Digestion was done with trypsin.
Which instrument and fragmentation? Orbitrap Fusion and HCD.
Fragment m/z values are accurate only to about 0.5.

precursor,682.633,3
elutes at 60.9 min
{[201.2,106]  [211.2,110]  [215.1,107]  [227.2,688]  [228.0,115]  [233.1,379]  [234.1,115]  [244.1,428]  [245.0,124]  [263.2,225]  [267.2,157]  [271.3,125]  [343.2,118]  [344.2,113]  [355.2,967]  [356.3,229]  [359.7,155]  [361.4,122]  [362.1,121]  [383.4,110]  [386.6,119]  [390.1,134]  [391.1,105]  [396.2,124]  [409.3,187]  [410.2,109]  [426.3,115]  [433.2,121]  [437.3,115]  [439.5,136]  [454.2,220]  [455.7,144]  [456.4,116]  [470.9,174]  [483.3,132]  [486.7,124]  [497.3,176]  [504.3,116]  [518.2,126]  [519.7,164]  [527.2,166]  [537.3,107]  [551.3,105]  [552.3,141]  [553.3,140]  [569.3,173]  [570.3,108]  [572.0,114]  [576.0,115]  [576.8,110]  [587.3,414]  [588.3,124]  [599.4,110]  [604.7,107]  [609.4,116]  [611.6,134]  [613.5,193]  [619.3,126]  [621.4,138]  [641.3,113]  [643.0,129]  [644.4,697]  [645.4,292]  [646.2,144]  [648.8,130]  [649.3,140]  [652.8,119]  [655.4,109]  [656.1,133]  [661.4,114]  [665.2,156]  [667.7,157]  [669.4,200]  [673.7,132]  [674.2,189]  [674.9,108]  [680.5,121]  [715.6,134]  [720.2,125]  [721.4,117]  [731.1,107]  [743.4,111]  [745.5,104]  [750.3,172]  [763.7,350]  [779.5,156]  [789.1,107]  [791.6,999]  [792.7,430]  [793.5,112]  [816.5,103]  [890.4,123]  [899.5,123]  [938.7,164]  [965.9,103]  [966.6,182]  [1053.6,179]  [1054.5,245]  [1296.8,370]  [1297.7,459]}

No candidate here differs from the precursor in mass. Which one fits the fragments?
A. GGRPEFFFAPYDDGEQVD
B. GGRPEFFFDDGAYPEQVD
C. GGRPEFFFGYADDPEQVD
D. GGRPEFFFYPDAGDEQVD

Answer: B
The b and y ion matches total 11 for A, 16 for B, 10 for C and 12 for D.

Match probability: 0.99
Fragment assignments: y2 +VD (233.1), y3 +Q (361.4), y5 +PE (587.3), y6 +Y (750.3), y16^2+ (966.6), b3 +GGR (271.3), b5 +PE (497.3), b6 +F (644.4), b7 +F (791.6), b9 +FD (1053.6), b9^2+ (527.2), b11^2+ +DG (613.5), b12 +A (1296.8), b12^2+ (648.8), y5-H2O (569.3), y5 iso1 (588.3), b6 iso1 (645.4), b7 iso1 (792.7)